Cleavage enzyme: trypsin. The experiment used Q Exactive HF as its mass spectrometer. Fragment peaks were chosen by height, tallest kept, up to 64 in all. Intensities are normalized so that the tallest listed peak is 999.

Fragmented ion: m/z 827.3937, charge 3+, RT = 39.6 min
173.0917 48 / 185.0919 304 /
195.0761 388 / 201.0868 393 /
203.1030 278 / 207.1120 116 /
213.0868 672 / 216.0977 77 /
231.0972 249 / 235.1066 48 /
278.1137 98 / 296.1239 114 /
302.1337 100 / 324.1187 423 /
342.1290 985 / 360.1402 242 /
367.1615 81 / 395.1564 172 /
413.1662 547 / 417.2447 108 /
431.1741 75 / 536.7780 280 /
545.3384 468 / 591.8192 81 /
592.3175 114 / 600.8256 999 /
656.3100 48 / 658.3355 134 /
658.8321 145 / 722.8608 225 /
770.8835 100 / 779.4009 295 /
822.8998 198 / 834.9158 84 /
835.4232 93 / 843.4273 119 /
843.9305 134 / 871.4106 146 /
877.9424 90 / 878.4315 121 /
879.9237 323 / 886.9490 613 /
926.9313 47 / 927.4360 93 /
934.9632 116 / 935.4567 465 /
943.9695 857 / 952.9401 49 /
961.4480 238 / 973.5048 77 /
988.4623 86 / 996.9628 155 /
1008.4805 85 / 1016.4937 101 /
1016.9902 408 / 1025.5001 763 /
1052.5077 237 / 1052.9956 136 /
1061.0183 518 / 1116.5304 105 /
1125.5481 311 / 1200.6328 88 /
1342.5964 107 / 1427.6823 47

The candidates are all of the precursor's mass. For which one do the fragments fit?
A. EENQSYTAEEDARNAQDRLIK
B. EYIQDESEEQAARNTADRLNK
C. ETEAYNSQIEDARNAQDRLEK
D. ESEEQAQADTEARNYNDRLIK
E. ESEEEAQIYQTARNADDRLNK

Pick C, ETEAYNSQIEDARNAQDRLEK.

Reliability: 99%
Peak labels: 545.3384 y4, 973.5048 y8, 1200.6328 y10, 600.8256 y10^2, 658.3355 y11^2, 722.8608 y12^2, 779.4009 y13^2, 843.4273 y14^2, 886.9490 y15^2, 943.9695 y16^2, 1025.5001 y17^2, 1061.0183 y18^2, 1125.5481 y19^2, 231.0972 b2, 360.1402 b3, 431.1741 b4, 591.8192 y10-H2O^2, 592.3175 y10-NH3^2, 1427.6823 y12-NH3, 770.8835 y13-NH3^2, 834.9158 y14-NH3^2, 877.9424 y15-H2O^2, 878.4315 y15-NH3^2, 934.9632 y16-H2O^2, 935.4567 y16-NH3^2, 1016.4937 y17-H2O^2, 1016.9902 y17-NH3^2, 1052.5077 y18-NH3^2, 1116.5304 y19-H2O^2, 213.0868 b2-H2O, 342.1290 b3-H2O, 413.1662 b4-H2O, 203.1030 a2, 173.0917 EA-CO internal, 201.0868 EA internal, 207.1120 AY-CO internal, 216.0977 SQ internal, 235.1066 AY internal, 278.1137 YN internal, 302.1337 TEA internal, 658.8321 y11^2 iso1, 835.4232 y14-NH3^2 iso1, 843.9305 y14^2 iso1